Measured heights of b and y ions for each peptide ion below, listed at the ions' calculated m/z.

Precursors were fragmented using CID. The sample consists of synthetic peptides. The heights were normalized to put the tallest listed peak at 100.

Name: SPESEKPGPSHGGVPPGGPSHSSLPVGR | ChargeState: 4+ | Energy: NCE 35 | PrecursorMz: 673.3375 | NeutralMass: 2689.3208
M/Z        rel. int.  Annotation
624.328    100        y13²⁺
836.086    65         y26³⁺
793.072    64         y25³⁺
779.410    60         y17²⁺
715.410    59         y7
721.047    47         y23³⁺
659.313    41         b21³⁺
628.378    39         y6
428.262    37         y4
567.265    32         b11²⁺
575.802    26         y12²⁺
764.061    26         y24³⁺
827.895    25         b18²⁺
565.629    24         y18³⁺
449.549    19         b14³⁺
595.775    18         b12²⁺
658.304    18         b6
787.380    18         b25³⁺
852.469    17         y8
717.335    15         b23³⁺
678.349    14         y22³⁺
722.347    14         b15²⁺
750.900    14         y16²⁺
314.135    13         b3
919.937    13         b20²⁺
426.738    12         y8²⁺
530.209    12         b5
1346.634   12         b14
547.291    11         y11²⁺
645.998    11         y21³⁺
518.780    10         y10²⁺
594.640    10         y19³⁺
755.357    10         b7
541.346    9          y5
770.873    9          b16²⁺
820.403    9          b26³⁺
996.463    8          b10
1017.019   8          y22²⁺
626.990    7          y20³⁺
688.324    7          b22³⁺
799.384    7          b17²⁺
847.940    7          y18²⁺
533.258    6          b17³⁺
1036.553   6          y10
401.167    5          b4
552.266    5          b18³⁺
839.410    5          b27³⁺
939.501    5          y9
939.982    5          y20²⁺
1150.596   5          y12
1247.649   5          y13
909.431    4          b9
500.935    3          y16³⁺
514.251    3          b16³⁺
519.943    3          y17³⁺
613.627    3          b20³⁺
812.378    3          b8
891.456    3          y19²⁺
1093.575   3          y11
1344.702   3          y14
214.634    2          y4²⁺
232.140    2          y2
329.656    2          b6²⁺
331.209    2          y3
384.204    2          y12³⁺
397.519    2          b12³⁺
406.693    2          b8²⁺
470.254    2          y9²⁺
481.900    2          b15³⁺
481.928    2          y15³⁺
876.421    2          b19²⁺
1133.522   2          b11
1145.588   2          y24²⁺
378.182    1          b7²⁺
498.735    1          b10²⁺
968.493    1          y21²⁺
988.466    1          b21²⁺
1132.041   1          b24²⁺

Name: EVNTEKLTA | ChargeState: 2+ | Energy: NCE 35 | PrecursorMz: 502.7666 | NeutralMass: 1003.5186
M/Z        rel. int.  Annotation
458.243    100        b8²⁺
432.282    83         y4
776.415    83         y7
191.103    56         y2
814.430    48         b7
561.324    46         y5
662.372    37         y6
388.711    31         y7²⁺
229.118    23         b2
444.209    21         b4
343.161    19         b3
573.251    19         b5
407.719    17         b7²⁺
915.478    13         b8
304.187    12         y3
701.346    8          b6
438.245    6          y8²⁺
281.166    2          y5²⁺
875.483    2          y8

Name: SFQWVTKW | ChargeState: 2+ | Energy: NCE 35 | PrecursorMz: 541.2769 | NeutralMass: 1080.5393
M/Z        rel. int.  Annotation
877.457    100        b7
205.097    56         y1
648.314    40         b5
749.362    37         b6
533.308    24         y4
719.388    24         y5
434.240    18         y3
847.446    15         y6
333.192    14         y2
424.227    12         y6²⁺
439.232    12         b7²⁺
235.108    8          b2
363.166    8          b3
549.246    8          b4
497.761    2          y7²⁺

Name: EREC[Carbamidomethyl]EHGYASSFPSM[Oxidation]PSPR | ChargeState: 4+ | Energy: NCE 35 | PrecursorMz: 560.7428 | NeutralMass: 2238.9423
M/Z        rel. int.  Annotation
727.294    100        b12²⁺
590.277    86         y11²⁺
456.257    70         y4
394.192    48         y7²⁺
595.572    15         b15³⁺
653.759    12         b11²⁺
700.319    11         y13²⁺
892.854    10         b15²⁺
228.632    7          y4²⁺
517.549    7          b13³⁺
603.292    7          y5
787.377    7          y7
819.336    7          b14²⁺
546.560    6          b14³⁺
704.267    6          b5
690.324    5          y6
302.150    4          y5²⁺
421.167    4          b6²⁺
531.209    4          b8²⁺
449.677    3          b7²⁺
554.758    3          y10²⁺
566.727    3          b9²⁺
610.243    3          b10²⁺
272.172    2          y2
359.204    2          y3
467.726    2          y8²⁺
407.165    1          b10³⁺

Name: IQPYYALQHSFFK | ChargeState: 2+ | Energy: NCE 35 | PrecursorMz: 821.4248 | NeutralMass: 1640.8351
M/Z        rel. int.  Annotation
700.854    100        y11²⁺
1400.700   28         y11
977.520    6          y8
665.341    5          y5
736.366    5          b6
1140.584   5          y9
793.399    4          y6
906.483    4          y7
528.282    3          y4
764.883    2          y12²⁺
1114.568   2          b9
570.795    1          y9²⁺
1303.647   1          y10
1495.737   1          b12

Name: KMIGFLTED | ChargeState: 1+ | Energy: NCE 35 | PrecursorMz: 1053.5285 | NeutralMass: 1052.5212
M/Z        rel. int.  Annotation
920.491    100        b8
690.401    69         b6
791.448    46         b7
577.317    29         b5
794.393    19         y7
925.434    15         y8
373.227    6          b3
681.309    5          y6
430.248    3          b4
477.219    3          y4
624.288    3          y5
364.135    2          y3

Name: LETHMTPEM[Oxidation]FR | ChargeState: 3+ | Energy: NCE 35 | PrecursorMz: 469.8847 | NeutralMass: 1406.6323
M/Z        rel. int.  Annotation
348.163    100        y5²⁺
583.260    89         y9²⁺
695.318    59         y5
464.207    45         y7²⁺
357.168    30         b6²⁺
647.781    30         y10²⁺
713.329    29         b6
243.134    18         b2
405.694    11         b7²⁺
398.687    6          y6²⁺
598.265    6          y4
612.281    6          b5
322.187    4          y2
481.241    4          b4
543.733    3          b9²⁺
796.366    3          y6
927.406    3          y7
175.119    2          y1
306.644    2          b5²⁺
532.736    2          y8²⁺
617.268    2          b10²⁺
344.182    1          b3

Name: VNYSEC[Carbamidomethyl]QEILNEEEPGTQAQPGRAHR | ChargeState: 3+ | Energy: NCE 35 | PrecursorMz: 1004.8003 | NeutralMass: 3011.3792
M/Z        rel. int.  Annotation
1318.609   100        y23²⁺
945.464    81         y17²⁺
1210.572   70         y21²⁺
888.922    63         y16²⁺
1400.141   62         y24²⁺
638.337    58         y12²⁺
1275.667   46         y12
1130.557   26         y20²⁺
702.858    21         y13²⁺
831.901    21         y15²⁺
767.379    20         y14²⁺
1066.528   20         y19²⁺
347.199    11         y6²⁺
1121.592   9          y10
1123.472   9          b9
510.776    6          y9²⁺
1419.641   6          b25²⁺
693.390    5          y6
1236.557   5          b10
1737.727   5          b14
377.182    4          b3
411.228    4          y7²⁺
446.747    4          y8²⁺
1457.163   4          y25²⁺
589.810    3          y11²⁺
881.346    3          b7
892.486    3          y8
561.300    2          y10²⁺
593.257    2          b5
753.287    2          b6
1350.599   2          b11
1479.642   2          b12
1608.685   2          b13
1315.593   1          b23²⁺

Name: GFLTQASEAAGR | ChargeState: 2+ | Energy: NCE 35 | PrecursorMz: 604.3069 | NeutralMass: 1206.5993
M/Z        rel. int.  Annotation
661.326    100        y7
890.433    81         y9
789.385    66         y8
590.289    60         y6
502.262    50         y10²⁺
374.215    46         y4
976.473    40         b10
419.229    34         b4
503.257    33         y5
547.287    32         b5
232.140    31         y2
618.325    28         b6
303.178    24         y3
318.181    24         b3
445.720    20         y9²⁺
834.399    20         b8
905.436    20         b9
705.357    14         b7
205.097    9          b2
1003.517   9          y10
1033.495   7          b11
395.196    5          y8²⁺
575.796    4          y11²⁺
175.119    2          y1

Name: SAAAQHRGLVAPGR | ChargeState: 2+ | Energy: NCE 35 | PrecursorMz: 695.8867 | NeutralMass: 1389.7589
M/Z        rel. int.  Annotation
1062.580   100        b11
669.404    87         y7
329.193    49         y3
991.543    41         b10
400.230    40         y4
1216.655   24         b13
722.369    23         b7
499.299    20         y5
616.852    17         y12²⁺
608.831    16         b13²⁺
496.275    13         b10²⁺
531.794    13         b11²⁺
566.268    13         b6
892.475    13         b9
481.786    11         y9²⁺
581.334    11         y11²⁺
612.383    10         y6
446.741    9          b9²⁺
230.114    7          b3
652.371    7          y13²⁺
301.151    6          b4
545.815    4          y10²⁺
390.199    3          b8²⁺
429.209    3          b5
580.320    3          b12²⁺
779.391    3          b8
825.505    3          y8
962.564    3          y9
413.256    1          y8²⁺

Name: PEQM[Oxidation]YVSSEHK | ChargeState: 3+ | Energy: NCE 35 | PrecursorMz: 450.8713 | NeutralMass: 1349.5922
M/Z        rel. int.  Annotation
587.278    100        y5
665.260    55         b5
502.197    30         b4
294.143    12         y5²⁺
500.246    11         y4
627.277    9          y10²⁺
686.347    9          y6
562.756    6          y9²⁺
602.751    6          b10²⁺
764.328    6          b6
284.172    4          y2
343.677    4          y6²⁺
355.161    3          b3
227.103    2          b2
413.214    2          y3
425.209    2          y7²⁺
147.113    1          y1
250.627    1          y4²⁺
498.726    1          y8²⁺

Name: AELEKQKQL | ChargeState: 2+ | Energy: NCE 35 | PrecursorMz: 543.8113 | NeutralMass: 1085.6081
M/Z        rel. int.  Annotation
478.264    100        b8²⁺
443.771    89         y7²⁺
827.462    57         b7
644.409    25         y5
773.452    23         y6
201.087    22         b2
886.536    20         y7
699.367    17         b6
443.214    16         b4
516.314    14         y4
508.293    12         y8²⁺
314.171    11         b3
260.160    9          y2
387.229    8          y6²⁺
388.255    8          y3
414.235    6          b7²⁺
571.309    4          b5
286.158    2          b5²⁺

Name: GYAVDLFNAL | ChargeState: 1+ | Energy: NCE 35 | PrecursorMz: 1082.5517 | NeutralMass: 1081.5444
M/Z        rel. int.  Annotation
951.457    100        b9
766.377    25         b7
880.420    23         b8
862.467    14         y8
619.309    11         b6
791.430    8          y7
577.334    5          y5
692.361    4          y6
506.225    1          b5

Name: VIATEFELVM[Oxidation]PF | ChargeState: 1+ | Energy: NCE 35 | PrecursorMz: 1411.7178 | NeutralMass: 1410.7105
M/Z        rel. int.  Annotation
1149.586   100        b10
1002.551   35         b9
903.482    15         b8
790.398    10         b7
1128.528   2          y9
1246.639   2          b11
751.370    1          y6
898.438    1          y7